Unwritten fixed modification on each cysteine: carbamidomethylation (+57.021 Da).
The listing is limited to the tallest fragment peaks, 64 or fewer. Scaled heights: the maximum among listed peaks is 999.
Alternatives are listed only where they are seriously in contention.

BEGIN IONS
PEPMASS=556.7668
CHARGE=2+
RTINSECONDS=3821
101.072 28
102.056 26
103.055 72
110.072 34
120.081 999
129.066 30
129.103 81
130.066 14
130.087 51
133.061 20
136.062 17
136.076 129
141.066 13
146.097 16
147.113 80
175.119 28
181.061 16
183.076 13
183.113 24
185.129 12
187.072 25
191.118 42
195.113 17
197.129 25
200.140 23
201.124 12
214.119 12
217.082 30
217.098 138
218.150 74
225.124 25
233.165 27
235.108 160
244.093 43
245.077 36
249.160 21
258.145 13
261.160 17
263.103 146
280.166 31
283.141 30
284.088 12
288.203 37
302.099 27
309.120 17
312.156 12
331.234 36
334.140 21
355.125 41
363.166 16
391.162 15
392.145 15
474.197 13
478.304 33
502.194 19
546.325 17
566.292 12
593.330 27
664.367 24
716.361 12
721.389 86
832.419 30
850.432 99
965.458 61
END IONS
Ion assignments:
y1 147.113
y2 218.150
y3 331.234
y4 478.304
y5 593.330
y6 664.367
y7 721.389
y8 850.432
y9 965.458
b2 263.103
b3 392.145
y1-H2O 129.103
y1-NH3 130.087
y2-H2O 200.140
y2-NH3 201.124
y8-H2O 832.419
b5-H2O 502.194
a2 235.108
int GA-CO 101.072
int GA 129.066
int LA 185.129
int EG 187.072
int DE-CO 217.082
int FL-CO 233.165
int GAD 244.093
int DE 245.077
int FL 261.160
int DEG-H2O 284.088
int DEG 302.099
int ADF 334.140
int GADF 391.162
imm. E 102.056
imm. F 120.081
Candidate: FDEGADFLAK (firm)
PTMs: none | Molecular formula: C51H73N11O17 | Error: +0.4 ppm | Intensity explained: 72% | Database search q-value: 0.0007 | From protein: Bm1694, isoform a (bma-sart-3, A0A0J9XU65) | Location: 378-387 | Residues whose order the peaks leave open: none

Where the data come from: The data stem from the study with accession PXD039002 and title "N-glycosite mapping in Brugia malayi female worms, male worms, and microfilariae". This sample is of Brugia malayi origin. Conditions of this sample: material: microfilariae; time: microfilariae; treatment: PNGase F deglycosylation in 18O water; extract: total tryptic peptides (no enrichment). Proteins were subjected to digestion with trypsin. Measured on Q Exactive (HCD).